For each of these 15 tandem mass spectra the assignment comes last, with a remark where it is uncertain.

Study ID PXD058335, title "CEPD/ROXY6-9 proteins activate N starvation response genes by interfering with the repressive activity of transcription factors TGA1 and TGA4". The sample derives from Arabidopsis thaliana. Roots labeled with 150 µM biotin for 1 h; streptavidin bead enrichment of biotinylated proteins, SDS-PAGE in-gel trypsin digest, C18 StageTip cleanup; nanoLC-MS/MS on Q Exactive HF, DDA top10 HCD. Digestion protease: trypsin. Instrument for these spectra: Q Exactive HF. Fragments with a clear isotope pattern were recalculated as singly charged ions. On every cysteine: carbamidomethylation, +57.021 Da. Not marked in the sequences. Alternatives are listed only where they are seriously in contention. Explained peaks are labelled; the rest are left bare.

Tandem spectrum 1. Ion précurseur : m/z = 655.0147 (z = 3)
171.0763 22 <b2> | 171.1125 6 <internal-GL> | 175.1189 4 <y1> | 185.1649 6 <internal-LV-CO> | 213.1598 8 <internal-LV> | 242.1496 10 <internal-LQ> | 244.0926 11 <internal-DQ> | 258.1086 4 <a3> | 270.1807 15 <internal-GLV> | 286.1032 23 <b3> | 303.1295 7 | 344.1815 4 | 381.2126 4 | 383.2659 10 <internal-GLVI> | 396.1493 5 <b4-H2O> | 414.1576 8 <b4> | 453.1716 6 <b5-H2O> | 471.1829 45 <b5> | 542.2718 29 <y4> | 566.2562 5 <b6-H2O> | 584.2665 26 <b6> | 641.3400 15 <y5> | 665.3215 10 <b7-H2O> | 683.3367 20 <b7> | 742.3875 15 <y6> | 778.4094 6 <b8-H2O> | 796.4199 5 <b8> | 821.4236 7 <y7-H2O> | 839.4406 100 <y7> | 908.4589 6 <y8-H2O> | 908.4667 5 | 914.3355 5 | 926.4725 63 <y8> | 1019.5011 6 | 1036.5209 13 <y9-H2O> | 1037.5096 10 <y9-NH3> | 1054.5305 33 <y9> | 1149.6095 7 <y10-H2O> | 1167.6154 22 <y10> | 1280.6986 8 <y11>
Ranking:
1) (+27.99)-AADQGLVILQSPTVGYFR - 0.70

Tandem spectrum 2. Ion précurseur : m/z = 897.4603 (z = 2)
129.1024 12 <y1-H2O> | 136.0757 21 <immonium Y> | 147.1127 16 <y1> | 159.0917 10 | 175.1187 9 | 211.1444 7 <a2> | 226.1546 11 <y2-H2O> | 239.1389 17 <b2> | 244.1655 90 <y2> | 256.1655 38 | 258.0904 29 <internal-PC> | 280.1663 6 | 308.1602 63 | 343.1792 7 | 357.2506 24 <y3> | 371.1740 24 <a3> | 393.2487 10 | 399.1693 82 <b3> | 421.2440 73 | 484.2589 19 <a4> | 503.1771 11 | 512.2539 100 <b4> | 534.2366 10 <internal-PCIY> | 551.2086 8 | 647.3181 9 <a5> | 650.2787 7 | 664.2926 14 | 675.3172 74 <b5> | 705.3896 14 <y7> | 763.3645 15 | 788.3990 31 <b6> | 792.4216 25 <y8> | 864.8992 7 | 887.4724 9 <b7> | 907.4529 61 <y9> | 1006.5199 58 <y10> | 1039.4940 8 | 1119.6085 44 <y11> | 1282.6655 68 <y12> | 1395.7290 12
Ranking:
1) (+27.99)-LPCIYLVDSGGAYLPK - 0.90
Mods: formylation on the N-terminus
Formula: C83H128N18O24S
Monoisotopic mass: 1792.9070 Da

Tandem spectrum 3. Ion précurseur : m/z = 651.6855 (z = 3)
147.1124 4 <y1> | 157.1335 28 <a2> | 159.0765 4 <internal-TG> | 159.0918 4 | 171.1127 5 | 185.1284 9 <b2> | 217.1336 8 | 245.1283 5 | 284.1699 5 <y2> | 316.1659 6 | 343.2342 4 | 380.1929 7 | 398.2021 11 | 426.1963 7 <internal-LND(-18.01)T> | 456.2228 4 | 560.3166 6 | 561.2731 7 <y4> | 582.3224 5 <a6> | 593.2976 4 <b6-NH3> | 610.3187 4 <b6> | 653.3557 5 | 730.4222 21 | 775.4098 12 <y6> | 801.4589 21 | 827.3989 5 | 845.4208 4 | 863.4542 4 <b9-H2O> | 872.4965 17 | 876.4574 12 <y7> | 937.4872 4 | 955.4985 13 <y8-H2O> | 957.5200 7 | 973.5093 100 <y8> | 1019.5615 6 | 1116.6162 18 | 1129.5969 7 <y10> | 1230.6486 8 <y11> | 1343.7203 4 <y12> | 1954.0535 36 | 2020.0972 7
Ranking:
1) ALND(-18.01)TIITGVPTTINYHK - 0.75
2) ALNDT(-18.01)IITGVPTTINYHK - 0.10
Localization is not certain.

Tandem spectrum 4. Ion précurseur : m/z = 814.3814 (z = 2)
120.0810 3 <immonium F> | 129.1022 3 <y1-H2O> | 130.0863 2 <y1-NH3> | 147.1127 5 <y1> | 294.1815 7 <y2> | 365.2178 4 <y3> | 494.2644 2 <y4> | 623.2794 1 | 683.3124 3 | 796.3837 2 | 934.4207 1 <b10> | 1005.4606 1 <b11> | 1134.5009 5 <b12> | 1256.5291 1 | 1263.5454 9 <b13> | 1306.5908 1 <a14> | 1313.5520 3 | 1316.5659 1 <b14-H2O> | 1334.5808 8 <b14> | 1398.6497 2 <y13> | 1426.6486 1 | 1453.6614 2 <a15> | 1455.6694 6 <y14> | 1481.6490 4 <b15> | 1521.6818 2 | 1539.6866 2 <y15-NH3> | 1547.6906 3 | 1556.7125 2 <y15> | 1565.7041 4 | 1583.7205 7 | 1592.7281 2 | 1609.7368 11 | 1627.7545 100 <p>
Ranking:
1) ATGPNGEALTAEEAFK and a sodium ion in place of a proton (+21.982 Da), position not fixed by the fragments - 0.90
Protein's organism: Arabidopsis thaliana

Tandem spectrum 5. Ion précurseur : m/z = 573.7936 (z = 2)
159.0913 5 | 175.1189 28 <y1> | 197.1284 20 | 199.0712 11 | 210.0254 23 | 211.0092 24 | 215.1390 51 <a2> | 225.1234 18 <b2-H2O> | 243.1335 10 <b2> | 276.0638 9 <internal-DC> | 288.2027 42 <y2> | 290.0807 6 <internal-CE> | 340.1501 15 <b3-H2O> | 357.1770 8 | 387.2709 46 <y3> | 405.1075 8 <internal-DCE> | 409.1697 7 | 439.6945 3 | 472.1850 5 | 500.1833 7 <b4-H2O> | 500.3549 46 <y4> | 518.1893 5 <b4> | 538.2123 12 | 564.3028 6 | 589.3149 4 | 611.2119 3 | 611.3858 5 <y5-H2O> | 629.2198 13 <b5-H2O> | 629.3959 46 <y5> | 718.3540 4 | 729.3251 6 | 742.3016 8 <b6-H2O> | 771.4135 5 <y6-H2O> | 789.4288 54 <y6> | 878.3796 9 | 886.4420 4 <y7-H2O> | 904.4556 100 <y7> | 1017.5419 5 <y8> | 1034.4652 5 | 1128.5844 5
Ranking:
1) Q(+0.98)LDCELVIR - 0.50
2) Q(+0.98)LDCEIVIR - 0.50
The I/L forms fit the peaks equally well.

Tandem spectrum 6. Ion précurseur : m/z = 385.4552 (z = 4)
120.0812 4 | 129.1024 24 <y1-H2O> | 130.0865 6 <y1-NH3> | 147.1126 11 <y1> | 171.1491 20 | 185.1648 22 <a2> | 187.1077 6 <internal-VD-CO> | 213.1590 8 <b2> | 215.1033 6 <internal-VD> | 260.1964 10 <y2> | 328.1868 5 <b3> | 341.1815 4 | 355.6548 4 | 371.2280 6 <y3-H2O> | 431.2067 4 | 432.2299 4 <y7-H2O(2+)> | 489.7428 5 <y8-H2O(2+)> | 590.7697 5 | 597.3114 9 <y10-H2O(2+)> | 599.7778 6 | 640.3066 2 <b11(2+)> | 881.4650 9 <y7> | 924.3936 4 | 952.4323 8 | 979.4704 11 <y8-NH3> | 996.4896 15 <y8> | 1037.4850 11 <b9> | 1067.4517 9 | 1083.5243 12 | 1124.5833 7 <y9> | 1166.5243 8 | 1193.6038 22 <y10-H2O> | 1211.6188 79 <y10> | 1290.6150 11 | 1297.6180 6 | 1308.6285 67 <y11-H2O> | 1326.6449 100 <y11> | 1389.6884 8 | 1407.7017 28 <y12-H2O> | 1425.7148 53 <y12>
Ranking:
1) LVDSKDIVELELK and a calcium ion in place of two protons (+37.947 Da), position not fixed by the fragments - 0.90

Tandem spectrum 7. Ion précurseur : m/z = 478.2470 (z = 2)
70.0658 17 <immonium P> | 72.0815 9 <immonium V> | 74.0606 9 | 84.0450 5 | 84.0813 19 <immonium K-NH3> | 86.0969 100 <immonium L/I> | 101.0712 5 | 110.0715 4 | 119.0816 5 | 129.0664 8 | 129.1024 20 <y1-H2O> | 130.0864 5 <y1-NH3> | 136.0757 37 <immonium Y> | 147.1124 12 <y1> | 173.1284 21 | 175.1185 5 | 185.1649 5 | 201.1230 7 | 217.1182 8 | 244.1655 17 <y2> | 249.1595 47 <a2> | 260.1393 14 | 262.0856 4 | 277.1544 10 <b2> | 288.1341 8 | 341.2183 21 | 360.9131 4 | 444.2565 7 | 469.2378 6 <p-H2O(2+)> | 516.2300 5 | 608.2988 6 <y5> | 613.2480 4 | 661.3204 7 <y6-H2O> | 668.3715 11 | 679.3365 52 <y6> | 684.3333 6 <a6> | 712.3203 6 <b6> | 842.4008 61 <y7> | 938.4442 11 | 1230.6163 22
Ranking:
1) IYAENVPK plus a sodium ion in place of a proton (+21.982 Da), site not determined - 0.90

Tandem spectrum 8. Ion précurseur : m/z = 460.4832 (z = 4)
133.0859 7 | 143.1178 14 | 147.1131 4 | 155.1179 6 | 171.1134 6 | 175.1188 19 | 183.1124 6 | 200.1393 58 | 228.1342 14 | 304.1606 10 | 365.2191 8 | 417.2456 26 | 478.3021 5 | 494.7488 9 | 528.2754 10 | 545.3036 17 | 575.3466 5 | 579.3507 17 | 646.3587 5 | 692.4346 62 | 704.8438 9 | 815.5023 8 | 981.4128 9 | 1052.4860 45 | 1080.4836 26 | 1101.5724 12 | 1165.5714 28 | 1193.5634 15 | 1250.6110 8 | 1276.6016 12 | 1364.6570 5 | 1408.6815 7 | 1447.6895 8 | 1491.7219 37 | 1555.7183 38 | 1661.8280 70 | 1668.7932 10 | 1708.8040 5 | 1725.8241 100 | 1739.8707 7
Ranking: none found

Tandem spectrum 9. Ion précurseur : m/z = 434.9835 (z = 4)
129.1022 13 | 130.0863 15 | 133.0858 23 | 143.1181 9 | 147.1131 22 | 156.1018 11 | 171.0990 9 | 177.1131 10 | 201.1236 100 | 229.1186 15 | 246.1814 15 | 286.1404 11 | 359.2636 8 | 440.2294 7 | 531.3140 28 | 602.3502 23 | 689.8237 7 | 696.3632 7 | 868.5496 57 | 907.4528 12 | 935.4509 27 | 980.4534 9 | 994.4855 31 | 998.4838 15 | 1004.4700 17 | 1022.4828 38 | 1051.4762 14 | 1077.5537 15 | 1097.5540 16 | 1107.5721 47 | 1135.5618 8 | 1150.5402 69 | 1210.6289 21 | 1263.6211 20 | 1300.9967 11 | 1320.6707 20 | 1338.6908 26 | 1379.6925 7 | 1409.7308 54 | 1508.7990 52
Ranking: no confident match

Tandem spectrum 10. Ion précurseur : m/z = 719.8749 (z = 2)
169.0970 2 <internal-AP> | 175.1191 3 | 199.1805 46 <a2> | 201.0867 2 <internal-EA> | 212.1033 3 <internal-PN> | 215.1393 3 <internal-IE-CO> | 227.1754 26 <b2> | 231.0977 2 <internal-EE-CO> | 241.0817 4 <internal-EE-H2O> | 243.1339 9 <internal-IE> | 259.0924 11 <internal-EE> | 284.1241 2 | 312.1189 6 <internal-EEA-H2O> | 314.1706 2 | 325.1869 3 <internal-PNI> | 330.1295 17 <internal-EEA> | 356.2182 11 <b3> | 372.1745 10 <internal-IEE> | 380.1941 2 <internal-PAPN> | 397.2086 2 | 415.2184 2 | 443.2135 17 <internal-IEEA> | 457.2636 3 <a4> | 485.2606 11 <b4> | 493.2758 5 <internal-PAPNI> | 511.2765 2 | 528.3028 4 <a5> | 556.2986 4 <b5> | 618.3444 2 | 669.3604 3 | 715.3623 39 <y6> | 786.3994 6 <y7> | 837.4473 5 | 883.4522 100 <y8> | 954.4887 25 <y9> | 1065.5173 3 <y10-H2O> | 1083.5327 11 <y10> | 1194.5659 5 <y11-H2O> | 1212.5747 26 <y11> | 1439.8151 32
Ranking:
1) IIEEAPAPNIS(+27.99)EK - 0.85
Mods: formylation on S11
Formula: C63H103N15O23
Monoisotopic mass: 1437.7351 Da

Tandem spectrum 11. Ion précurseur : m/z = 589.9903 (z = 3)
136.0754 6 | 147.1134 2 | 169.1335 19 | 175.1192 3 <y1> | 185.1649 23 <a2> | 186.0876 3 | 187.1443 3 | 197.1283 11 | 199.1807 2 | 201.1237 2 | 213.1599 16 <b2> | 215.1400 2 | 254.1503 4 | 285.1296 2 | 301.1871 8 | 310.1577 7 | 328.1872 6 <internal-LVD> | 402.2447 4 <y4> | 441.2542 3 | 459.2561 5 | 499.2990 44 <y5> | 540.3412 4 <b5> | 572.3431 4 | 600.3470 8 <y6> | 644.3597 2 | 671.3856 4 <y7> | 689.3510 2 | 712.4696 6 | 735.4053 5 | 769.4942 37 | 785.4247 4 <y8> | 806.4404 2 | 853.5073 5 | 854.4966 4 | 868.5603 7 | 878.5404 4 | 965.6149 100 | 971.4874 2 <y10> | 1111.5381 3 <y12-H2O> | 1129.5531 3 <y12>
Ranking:
1) VLVDIVSAS(+27.99)ANATPGLGR - 0.80
2) VLVDIVS(+27.99)ASANATPGLGR - 0.10
Localization is not certain.

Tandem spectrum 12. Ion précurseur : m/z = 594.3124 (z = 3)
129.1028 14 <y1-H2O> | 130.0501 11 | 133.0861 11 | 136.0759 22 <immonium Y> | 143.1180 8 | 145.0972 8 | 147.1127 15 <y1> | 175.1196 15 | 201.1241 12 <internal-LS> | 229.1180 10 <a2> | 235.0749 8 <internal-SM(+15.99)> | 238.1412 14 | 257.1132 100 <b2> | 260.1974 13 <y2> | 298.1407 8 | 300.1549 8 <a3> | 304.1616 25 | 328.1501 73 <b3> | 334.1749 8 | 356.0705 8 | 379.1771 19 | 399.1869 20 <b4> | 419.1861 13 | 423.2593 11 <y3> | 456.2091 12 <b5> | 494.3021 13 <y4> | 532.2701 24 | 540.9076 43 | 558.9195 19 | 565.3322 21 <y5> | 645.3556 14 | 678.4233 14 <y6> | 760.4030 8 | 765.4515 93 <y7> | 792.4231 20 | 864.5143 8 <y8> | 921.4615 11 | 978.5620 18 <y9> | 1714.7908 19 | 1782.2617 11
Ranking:
1) (+27.99)-VEAAGLSM(+15.99)NVSLAAYLK - 0.90
Mods: formylation on the N-terminus and oxidation on M8
Formula: C78H129N19O26S
Monoisotopic mass: 1779.9077 Da

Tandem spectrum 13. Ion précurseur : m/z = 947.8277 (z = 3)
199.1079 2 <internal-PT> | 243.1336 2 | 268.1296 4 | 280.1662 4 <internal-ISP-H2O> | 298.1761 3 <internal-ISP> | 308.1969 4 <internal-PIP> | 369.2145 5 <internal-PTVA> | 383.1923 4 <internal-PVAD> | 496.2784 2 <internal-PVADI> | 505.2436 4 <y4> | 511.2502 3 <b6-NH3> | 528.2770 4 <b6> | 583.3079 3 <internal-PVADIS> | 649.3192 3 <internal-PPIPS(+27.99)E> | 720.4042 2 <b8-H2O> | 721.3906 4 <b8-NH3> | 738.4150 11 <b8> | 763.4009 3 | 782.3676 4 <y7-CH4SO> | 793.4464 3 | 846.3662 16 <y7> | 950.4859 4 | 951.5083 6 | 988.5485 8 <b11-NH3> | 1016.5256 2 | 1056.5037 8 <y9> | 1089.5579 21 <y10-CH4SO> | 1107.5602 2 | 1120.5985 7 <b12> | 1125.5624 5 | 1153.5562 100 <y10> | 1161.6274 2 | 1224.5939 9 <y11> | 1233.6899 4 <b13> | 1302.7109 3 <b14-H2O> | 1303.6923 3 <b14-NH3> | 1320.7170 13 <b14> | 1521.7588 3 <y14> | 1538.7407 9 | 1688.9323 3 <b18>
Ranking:
1) IGAATNPIPVADISPTVAPPIPS(+27.99)EPM(+15.99)NK - 0.40

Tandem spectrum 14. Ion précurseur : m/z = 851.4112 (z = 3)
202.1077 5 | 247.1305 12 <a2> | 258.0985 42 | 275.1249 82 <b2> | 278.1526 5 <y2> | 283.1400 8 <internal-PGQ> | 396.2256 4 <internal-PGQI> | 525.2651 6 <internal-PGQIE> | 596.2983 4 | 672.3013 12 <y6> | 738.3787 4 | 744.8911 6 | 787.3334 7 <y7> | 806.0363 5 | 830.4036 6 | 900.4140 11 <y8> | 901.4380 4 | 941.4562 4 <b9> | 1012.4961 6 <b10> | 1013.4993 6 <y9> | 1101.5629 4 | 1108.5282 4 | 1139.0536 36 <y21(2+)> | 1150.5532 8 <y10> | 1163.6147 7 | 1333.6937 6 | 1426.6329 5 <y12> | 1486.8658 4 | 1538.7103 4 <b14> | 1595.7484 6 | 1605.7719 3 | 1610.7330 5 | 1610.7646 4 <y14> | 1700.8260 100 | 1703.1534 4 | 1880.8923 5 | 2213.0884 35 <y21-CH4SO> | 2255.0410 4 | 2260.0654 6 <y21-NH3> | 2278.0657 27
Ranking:
1) HHPGQIEAAAIM(+15.99)EHILDGSSYMK at M+1 - 0.90
Mods: oxidation on M12
Formula: C110H171N31O35S2
Monoisotopic mass: 2550.1995 Da

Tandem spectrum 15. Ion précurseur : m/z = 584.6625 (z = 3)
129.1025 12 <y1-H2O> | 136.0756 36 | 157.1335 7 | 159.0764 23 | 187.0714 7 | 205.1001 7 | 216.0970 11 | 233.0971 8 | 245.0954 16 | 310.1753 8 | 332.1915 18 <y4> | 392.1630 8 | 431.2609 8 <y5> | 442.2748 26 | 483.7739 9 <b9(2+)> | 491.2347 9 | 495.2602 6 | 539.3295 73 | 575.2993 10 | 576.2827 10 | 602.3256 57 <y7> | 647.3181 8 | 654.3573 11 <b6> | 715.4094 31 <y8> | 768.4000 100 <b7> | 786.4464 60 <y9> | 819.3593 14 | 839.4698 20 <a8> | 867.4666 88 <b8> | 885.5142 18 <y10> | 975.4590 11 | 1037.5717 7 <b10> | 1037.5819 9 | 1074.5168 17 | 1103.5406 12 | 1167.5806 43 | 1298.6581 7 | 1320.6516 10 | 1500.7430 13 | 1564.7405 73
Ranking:
1) RPATS(+27.99)LNVVALGNVGAGK - 0.15
2) RPAT(+27.99)SLNVVALGNVGAGK - 0.10
Localization is not certain.